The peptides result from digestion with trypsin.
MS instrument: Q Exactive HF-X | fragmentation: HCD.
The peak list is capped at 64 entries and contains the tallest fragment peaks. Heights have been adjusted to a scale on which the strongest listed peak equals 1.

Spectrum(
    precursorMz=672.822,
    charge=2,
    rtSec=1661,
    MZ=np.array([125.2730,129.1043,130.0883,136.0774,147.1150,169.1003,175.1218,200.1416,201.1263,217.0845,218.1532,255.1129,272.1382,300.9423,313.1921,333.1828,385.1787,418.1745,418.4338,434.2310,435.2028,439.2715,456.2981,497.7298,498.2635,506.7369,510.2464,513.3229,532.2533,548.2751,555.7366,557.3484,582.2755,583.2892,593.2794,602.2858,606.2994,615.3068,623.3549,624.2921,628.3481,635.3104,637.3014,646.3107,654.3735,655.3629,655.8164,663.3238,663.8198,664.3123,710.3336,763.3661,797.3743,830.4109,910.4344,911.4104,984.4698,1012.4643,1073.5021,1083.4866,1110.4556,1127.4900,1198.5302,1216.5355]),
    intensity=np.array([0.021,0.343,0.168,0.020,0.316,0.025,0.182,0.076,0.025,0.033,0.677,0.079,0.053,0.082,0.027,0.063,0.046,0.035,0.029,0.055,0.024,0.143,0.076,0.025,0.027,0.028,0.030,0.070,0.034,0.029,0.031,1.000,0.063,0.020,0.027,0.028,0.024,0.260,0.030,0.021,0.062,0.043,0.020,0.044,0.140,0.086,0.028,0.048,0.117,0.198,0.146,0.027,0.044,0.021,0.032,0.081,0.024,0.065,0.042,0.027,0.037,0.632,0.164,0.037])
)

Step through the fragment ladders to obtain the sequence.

A neutral mass of 1343.629 Da follows from the precursor at m/z 672.822 with charge 2+.

y series read C-terminus first; origin at water plus a proton (19.018):
y1 147.1150: +128.0972 = K
y2 218.1532: +71.0382 = A
y3 333.1828: +115.0296 = D
y4 434.2310: +101.0482 = T
y5 548.2751: +114.0441 = N
y6 635.3104: +87.0353 = S
y7 763.3661: +128.0557 = Q
y8 910.4344: +147.0683 = F
y9 1073.5021: +163.0677 = Y
Gap from the last y ion to MH+: 271.13 = a gap consistent with D + R

From the N-terminus, the b series, with one proton (1.007) as its origin:
b2 272.1382: +271.1309 = a gap consistent with D + R
b3 435.2028: +163.0646 = Y
b4 582.2755: +147.0727 = F
b5 710.3336: +128.0581 = Q
b6 797.3743: +87.0407 = S
b7 911.4104: +114.0361 = N
b8 1012.4643: +101.0539 = T
b9 1127.4900: +115.0257 = D
b10 1198.5302: +71.0402 = A
Last b -> MH+ - H2O (whole peptide): 128.10 = K

So far the sequence reads <gap 271.1309>YFQSNTDAK, with masses in place of the unread parts.

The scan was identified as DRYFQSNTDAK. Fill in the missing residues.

Gap 271.1309 -> DR (271.128)
Its calculated mass is 1343.611 Da, and the precursor gives 1343.629.

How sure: high
Annotated peaks: 129.10 [y1-H2O]; 130.09 [y1-NH3]; 136.08 [imm(Y)]; 147.12 [y1]; 200.14 [y2-H2O]; 201.13 [y2-NH3]; 217.08 [internal TD]; 218.15 [y2]; 255.11 [b2-NH3]; 272.14 [b2]; 333.18 [y3]; 418.17 [b3-NH3]; 434.23 [y4]; 435.20 [b3]; 497.73 [b8-H2O++]; 506.74 [b8++]; 548.28 [y5]; 555.74 [b9-NH3++]; 582.28 [b4]; 606.30 [y10-H2O++]; 615.31 [y10++]; 635.31 [y6]; 663.82 [precursor-H2O++]; 664.31 [precursor-NH3++]; 710.33 [b5]; 763.37 [y7]; 797.37 [b6]; 910.43 [y8]; 911.41 [b7]; 984.47 [a8]; 1012.46 [b8]; 1073.50 [y9]; 1110.46 [b9-NH3]; 1127.49 [b9]; 1198.53 [b10]